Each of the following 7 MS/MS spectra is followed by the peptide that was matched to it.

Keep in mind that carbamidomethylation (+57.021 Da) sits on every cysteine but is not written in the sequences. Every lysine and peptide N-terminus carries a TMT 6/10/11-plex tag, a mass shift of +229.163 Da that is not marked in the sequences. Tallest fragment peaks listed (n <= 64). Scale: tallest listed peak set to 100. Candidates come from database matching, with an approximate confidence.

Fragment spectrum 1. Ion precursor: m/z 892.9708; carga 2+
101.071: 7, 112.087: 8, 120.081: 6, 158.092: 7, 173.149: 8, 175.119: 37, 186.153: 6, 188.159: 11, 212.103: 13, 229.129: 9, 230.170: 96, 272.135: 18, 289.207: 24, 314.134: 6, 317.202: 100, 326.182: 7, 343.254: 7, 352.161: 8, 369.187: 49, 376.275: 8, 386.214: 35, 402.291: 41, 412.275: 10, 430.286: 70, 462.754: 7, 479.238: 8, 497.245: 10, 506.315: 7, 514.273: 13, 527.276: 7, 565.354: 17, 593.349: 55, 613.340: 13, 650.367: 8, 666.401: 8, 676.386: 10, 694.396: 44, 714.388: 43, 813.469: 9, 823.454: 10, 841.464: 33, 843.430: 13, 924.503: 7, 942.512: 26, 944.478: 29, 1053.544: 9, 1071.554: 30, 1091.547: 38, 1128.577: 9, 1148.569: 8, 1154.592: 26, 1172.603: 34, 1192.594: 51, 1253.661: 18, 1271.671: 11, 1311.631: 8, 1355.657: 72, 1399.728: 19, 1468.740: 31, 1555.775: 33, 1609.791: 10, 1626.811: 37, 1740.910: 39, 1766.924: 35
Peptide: SIYTFTETVQPNR
Conf.: 99%
Could also be: none close
Intensity explained: 81%
Ion assignments:
y1 +R 175.119
y3 +PN 386.214
y4 +Q 514.273
y5 +V 613.340
y6 +T 714.388
y7 +E 843.430
y8 +T 944.478
y9 +F 1091.547
y10 +T 1192.594
y11 +Y 1355.657
y12 +I 1468.740
b1 +S 317.202
b2 +I 430.286
b3 +Y 593.349
b4 +T 694.396
b5 +F 841.464
b6 +T 942.512
b7 +E 1071.554
b8 +T 1172.603
b9 +V 1271.671
b10 +Q 1399.728
y1-NH3 158.092
y2-NH3 272.135
y3-NH3 369.187
y4-NH3 497.245
b2-H2O 412.275
b4-H2O 676.386
b5-H2O 823.454
b6-H2O 924.503
b7-H2O 1053.544
b8-H2O 1154.592
b9-H2O 1253.661
a1 289.207
a2 402.291
a3 565.354
a4 666.401
a5 813.469
int. PN 212.103
imm(Q) 101.071
imm(R-NH3) 112.087
imm(F) 120.081
tag ion 230.170

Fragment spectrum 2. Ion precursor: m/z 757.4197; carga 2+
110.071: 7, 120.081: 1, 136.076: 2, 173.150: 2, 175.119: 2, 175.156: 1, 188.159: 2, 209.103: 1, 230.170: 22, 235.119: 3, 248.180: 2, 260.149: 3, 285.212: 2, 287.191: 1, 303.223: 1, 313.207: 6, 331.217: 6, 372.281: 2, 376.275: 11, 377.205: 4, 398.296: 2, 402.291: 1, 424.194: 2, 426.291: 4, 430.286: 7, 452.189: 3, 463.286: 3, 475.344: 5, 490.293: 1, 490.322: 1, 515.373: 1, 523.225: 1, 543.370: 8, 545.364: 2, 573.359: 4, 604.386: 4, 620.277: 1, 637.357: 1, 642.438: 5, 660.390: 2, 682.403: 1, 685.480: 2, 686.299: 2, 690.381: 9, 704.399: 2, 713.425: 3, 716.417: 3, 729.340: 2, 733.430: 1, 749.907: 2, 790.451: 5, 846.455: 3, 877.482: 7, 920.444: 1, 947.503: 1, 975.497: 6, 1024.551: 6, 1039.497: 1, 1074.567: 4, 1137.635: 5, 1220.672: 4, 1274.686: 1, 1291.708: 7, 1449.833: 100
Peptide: M[Oxidation]LFSGEEVK
Conf.: 99%
Could also be: none close
Intensity explained: 31%
Ion assignments:
y1 +K 376.275
y2 +V 475.344
y3 +E 604.386
y4 +E 733.430
y5 +G 790.451
y6 +S 877.482
y7 +F 1024.551
y8 +L 1137.635
b1 +M[Oxidation] 377.205
b2 +L 490.293
b3 +F 637.357
b7 1039.497
b2-CH4SO 426.291
b3-CH4SO 573.359
b4-CH4SO 660.390
b6-CH4SO 846.455
b7-CH4SO 975.497
b8-CH4SO 1074.567
imm(F) 120.081
tag ion 230.170

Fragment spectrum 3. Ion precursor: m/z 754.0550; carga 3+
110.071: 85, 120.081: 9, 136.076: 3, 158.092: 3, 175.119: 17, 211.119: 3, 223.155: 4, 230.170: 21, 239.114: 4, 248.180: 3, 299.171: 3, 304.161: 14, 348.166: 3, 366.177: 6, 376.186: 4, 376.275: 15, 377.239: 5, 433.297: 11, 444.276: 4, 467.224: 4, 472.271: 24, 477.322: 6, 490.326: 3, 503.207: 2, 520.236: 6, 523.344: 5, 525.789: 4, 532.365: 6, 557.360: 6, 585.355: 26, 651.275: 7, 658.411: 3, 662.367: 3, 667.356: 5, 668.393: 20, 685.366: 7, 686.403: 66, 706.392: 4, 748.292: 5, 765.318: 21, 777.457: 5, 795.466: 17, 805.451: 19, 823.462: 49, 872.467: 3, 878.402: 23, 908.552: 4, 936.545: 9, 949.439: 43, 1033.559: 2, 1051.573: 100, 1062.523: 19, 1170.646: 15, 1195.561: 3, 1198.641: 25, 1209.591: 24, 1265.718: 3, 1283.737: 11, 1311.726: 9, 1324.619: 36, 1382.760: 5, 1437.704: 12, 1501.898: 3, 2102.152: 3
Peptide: NQITHIDFLAINMSEER
Conf.: 99%
Could also be: none close
Intensity explained: 88%
Source protein: Large ribosomal subunit protein bL25 (rplY, Q99WA2)
Ion assignments:
y1 +R 175.119
y2 +E 304.161
y4 +SE 520.236
y5 +M 651.275
y6 +N 765.318
y7 +I 878.402
y8 +A 949.439
y9 +L 1062.523
y10 +F 1209.591
y11 +D 1324.619
y12 +I 1437.704
b2 +NQ 472.271
b3 +I 585.355
b4 +T 686.403
b5 +H 823.462
b6 +I 936.545
b7 +D 1051.573
b8 +F 1198.641
b9 +L 1311.726
b10 +A 1382.760
b12^2+ +IN 805.451
y1-NH3 158.092
y4-NH3 503.207
y6-NH3 748.292
b4-H2O 668.393
b7-H2O 1033.559
a2 444.276
a3 557.360
a4 658.411
a5 795.466
a6 908.552
a8 1170.646
a9 1283.737
int. TH-CO 211.119
int. TH 239.114
int. AIN 299.171
int. HID 366.177
int. IDF 376.186
int. THID 467.224
imm(H) 110.071
imm(F) 120.081
tag ion 230.170

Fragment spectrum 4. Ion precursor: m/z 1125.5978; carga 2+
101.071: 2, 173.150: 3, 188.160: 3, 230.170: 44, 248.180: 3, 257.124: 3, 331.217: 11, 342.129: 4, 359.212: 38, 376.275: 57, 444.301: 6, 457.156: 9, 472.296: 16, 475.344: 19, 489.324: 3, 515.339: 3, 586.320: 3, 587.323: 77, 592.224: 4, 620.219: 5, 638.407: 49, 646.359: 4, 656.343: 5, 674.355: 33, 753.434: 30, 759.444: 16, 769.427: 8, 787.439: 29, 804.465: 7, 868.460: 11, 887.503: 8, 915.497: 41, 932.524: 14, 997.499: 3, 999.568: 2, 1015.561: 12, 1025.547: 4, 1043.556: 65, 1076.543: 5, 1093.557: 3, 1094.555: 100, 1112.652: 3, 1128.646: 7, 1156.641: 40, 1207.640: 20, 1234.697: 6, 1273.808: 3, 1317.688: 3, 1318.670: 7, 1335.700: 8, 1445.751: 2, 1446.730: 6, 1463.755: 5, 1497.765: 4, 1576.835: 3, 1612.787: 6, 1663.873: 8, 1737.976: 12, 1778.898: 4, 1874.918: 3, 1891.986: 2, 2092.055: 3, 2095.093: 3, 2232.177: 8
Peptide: EIDSLQQLPEDDYVK
Conf.: 99%
Could also be: none close
Intensity explained: 91%
Ion assignments:
y1 +K 376.275
y2 +V 475.344
y3 +Y 638.407
y4 +D 753.434
y5 +D 868.460
y6 +E 997.499
y7 +P 1094.555
y8 +L 1207.640
y9 +Q 1335.700
y10 +Q 1463.755
y11 +L 1576.835
y12 +S 1663.873
y13 +D 1778.898
y14 +I 1891.986
b1 +E 359.212
b2 +I 472.296
b3 +D 587.323
b4 +S 674.355
b5 +L 787.439
b6 +Q 915.497
b7 +Q 1043.556
b8 +L 1156.641
b11 +PED 1497.765
b12 +D 1612.787
b14 +YV 1874.918
y7-H2O 1076.543
y9-H2O 1317.688
y9-NH3 1318.670
y10-H2O 1445.751
y10-NH3 1446.730
b4-H2O 656.343
b5-H2O 769.427
b7-H2O 1025.547
a1 331.217
a2 444.301
a4 646.359
a5 759.444
a6 887.503
a7 1015.561
a8 1128.646
int. QQ 257.124
int. PED 342.129
int. PEDD 457.156
int. PEDDY 620.219
imm(Q) 101.071
tag ion 230.170

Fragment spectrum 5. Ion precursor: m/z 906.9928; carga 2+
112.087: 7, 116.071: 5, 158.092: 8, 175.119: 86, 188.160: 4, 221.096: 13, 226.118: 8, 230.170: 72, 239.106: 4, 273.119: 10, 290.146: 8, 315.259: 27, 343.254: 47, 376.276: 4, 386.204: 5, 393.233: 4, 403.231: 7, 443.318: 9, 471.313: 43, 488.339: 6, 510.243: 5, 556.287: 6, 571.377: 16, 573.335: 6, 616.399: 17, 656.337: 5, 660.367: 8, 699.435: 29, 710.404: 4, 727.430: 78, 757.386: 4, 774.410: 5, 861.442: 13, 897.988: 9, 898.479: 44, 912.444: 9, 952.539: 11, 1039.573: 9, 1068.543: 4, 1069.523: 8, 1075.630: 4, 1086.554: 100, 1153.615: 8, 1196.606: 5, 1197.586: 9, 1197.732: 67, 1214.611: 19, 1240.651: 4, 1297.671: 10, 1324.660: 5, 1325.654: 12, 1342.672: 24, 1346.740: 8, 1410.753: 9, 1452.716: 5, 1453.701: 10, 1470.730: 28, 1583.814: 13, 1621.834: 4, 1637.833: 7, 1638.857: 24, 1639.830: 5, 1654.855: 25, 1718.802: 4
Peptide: LQQQPQSNSGIIDR
Conf.: 99%
Could also be: none close
Intensity explained: 80%
Ion assignments:
y1 +R 175.119
y2 +D 290.146
y3 +I 403.231
y5 +GI 573.335
y6 +S 660.367
y7 +N 774.410
y8 +S 861.442
y10 +PQ 1086.554
y11 +Q 1214.611
y12 +Q 1342.672
y13 +Q 1470.730
b1 +L 343.254
b2 +Q 471.313
b4 +QQ 727.430
b6 +PQ 952.539
b7 +S 1039.573
b8 +N 1153.615
b9 +S 1240.651
b10 +G 1297.671
b11 +I 1410.753
b13 +ID 1638.857
y1-NH3 158.092
y2-NH3 273.119
y3-NH3 386.204
y7-NH3 757.386
y10-H2O 1068.543
y10-NH3 1069.523
y11-H2O 1196.606
y11-NH3 1197.586
y12-H2O 1324.660
y12-NH3 1325.654
y13-H2O 1452.716
y13-NH3 1453.701
b4-NH3 710.404
b13-NH3 1621.834
a1 315.259
a2 443.318
a3 571.377
a4 699.435
prec-H2O^2+ 897.988
prec-NH3^2+ 898.479
int. QP 226.118
imm(R-NH3) 112.087
tag ion 230.170

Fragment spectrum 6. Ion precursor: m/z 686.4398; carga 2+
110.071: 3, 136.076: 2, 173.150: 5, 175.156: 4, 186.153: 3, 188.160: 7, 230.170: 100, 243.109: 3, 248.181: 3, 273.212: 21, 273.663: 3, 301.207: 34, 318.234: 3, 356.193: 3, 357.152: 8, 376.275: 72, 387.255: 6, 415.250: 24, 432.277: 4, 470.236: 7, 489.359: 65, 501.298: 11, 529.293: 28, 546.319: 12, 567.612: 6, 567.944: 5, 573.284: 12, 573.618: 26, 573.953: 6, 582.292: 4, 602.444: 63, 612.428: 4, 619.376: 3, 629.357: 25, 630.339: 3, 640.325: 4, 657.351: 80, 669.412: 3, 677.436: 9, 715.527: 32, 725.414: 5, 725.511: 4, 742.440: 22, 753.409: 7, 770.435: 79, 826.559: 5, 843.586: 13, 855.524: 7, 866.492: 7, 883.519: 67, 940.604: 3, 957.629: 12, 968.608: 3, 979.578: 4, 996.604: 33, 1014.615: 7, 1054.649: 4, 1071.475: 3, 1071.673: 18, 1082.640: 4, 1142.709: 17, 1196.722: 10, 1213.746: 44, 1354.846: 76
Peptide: ANNQIILK
Conf.: 99%
Could also be: none close
Intensity explained: 75%
Source protein: Phosphoribosylformylglycinamidine synthase subunit PurQ (purQ, P65904)
Ion assignments:
y1 +K 376.275
y2 +L 489.359
y3 +I 602.444
y4 +I 715.527
y5 +Q 843.586
y6 +N 957.629
y7 +N 1071.673
b1 +A 301.207
b2 +N 415.250
b3 +N 529.293
b4 +Q 657.351
b5 +I 770.435
b6 +I 883.519
b7 +L 996.604
y5-NH3 826.559
y6-NH3 940.604
y7-NH3 1054.649
b4-NH3 640.325
b5-NH3 753.409
b6-NH3 866.492
b7-NH3 979.578
a1 273.212
a2 387.255
a3 501.298
a4 629.357
a5 742.440
a6 855.524
a7 968.608
prec-H2O^2+ 677.436
int. NQ 243.109
int. NQI 356.193
int. NNQ 357.152
int. NNQI 470.236
tag ion 230.170

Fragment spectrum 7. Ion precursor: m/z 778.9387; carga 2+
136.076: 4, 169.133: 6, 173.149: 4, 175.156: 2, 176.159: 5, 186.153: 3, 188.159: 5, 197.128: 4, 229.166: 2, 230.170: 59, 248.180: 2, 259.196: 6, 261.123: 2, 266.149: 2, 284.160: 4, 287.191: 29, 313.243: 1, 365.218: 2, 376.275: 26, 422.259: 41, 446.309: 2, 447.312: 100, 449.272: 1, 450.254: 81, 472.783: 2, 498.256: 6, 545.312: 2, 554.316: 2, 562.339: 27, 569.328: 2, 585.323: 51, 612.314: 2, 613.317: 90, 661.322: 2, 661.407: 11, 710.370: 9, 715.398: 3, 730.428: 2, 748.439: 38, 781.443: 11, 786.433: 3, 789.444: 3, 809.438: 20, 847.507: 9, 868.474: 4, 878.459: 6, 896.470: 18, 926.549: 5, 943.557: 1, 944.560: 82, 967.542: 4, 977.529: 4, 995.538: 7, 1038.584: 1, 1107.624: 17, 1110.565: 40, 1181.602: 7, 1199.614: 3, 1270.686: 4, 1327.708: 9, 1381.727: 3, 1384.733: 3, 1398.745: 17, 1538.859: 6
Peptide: GYYPVSVDAK
Conf.: 99%
Could also be: none close
Intensity explained: 91%
Ion assignments:
y1 +K 376.275
y2 +A 447.312
y3 +D 562.339
y4 +V 661.407
y5 +S 748.439
y6 +V 847.507
y7 +P 944.560
y7^2+ 472.783
y8 +Y 1107.624
y8^2+ 554.316
y9 +Y 1270.686
b1 +G 287.191
b2 +Y 450.254
b3 +Y 613.317
b4 +P 710.370
b5 +V 809.438
b6 +S 896.470
b7 +V 995.538
b8 +D 1110.565
b9 +A 1181.602
y3-NH3 545.312
y5-H2O 730.428
y7-H2O 926.549
b6-H2O 878.459
b7-H2O 977.529
a1 259.196
a2 422.259
a3 585.323
a5 781.443
a6 868.474
a7 967.542
int. PV-CO 169.133
int. PV 197.128
int. YP 261.123
int. PVS-H2O 266.149
int. PVS 284.160
int. PVSVD 498.256
imm(Y) 136.076
tag ion 230.170

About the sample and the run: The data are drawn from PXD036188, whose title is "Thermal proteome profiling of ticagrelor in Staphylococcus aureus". Sample source (organism): Staphylococcus aureus. Two-dimensional thermal proteome profiling (temperature and ticagrelor concentration) was used to find proteins whose stability or abundance changes when Staphylococcus aureus lysate or live cells are exposed to the antiplatelet drug ticagrelor. This was part of a study of drug combinations in Gram-positive bacteria, where ticagrelor synergised with cationic antibiotics. Digest: trypsin. Mass spectrometer: Q Exactive.